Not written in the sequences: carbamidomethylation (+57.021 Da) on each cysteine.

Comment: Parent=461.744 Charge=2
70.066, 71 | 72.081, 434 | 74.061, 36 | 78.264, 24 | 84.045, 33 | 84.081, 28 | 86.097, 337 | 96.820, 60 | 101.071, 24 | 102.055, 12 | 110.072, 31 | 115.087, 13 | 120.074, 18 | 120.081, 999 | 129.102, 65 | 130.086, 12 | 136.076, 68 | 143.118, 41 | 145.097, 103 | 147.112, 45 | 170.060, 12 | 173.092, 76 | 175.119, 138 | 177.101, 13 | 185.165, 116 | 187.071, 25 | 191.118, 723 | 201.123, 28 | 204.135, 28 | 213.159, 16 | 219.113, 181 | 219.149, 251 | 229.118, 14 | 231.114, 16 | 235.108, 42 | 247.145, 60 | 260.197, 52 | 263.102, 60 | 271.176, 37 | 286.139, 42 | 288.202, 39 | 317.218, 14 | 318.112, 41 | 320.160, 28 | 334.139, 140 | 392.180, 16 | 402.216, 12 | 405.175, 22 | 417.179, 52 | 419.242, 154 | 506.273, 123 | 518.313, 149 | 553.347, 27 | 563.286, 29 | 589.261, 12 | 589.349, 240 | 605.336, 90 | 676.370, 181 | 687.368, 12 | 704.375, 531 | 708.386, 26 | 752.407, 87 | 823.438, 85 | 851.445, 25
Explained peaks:
175.119	y1
288.202	y2
419.242	y3
518.313	y4
589.349	y5
704.375	y6
851.445	y7
219.113	b2
334.139	b3
405.175	b4
271.176	y2-17
402.216	y3-17
191.118	a2
187.071	internal DA
231.114	internal VM
235.108	internal FD-28
263.102	internal FD
286.139	internal DAV
417.179	internal DAVM
72.081	V immonium
86.097	L/I immonium
120.081	F immonium
Sequences that fit:
1) AFDAVMLR [99%]
Mods: none; Explained intensity: 67%; Residues the ladder does not order: none

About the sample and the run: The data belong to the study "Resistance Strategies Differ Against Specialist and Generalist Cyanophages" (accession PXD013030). Conditions of this sample: organism: Synechococcus; treatment: cyanophage infection. For digestion, trypsin was used. Fragment spectra were generated by HCD and measured on Q Exactive.